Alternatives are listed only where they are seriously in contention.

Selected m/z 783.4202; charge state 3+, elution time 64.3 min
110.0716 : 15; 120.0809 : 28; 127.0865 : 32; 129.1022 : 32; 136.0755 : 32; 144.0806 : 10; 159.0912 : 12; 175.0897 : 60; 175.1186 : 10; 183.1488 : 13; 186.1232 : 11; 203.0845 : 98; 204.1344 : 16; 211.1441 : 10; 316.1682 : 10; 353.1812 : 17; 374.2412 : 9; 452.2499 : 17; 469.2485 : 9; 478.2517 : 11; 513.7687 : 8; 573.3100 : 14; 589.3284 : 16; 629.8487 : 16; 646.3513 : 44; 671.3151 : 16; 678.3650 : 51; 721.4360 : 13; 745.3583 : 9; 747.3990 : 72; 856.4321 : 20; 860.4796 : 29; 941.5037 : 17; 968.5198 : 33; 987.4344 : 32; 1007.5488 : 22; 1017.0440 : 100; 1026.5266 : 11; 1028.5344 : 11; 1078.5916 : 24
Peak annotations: 204.1344: y2; 374.2412: y4; 589.3284: y7; 646.3513: y8; 747.3990: y9; 860.4796: y10; 1007.5488: y11; 1078.5916: y12; 968.5198: y20++; 1017.0440: y21++; 678.3650: y21+++; 203.0845: b2; 316.1682: b3; 129.1022: y1-H2O; 186.1232: y2-H2O; 175.0897: a2; 183.1488: internal LP-CO; 211.1441: internal LP; 671.3151: internal PPNSFQ; 120.0809: immonium F
Peptide matches:
* AMLPPNSFQGKVAFITGGGTGLGK | 90%
Modifications: none; Molecular formula: C106H170N28O30S; Calculated monoisotopic mass: 2347.2358 Da; Intensity explained: 69%; Taxon: Homo sapiens; Precursor neutral mass: 2347.239 Da

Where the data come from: The sample is from Homo sapiens. Recorded for this sample: material: ejaculated spermatozoa. The proteins were cleaved with trypsin. The fragmentation method was HCD.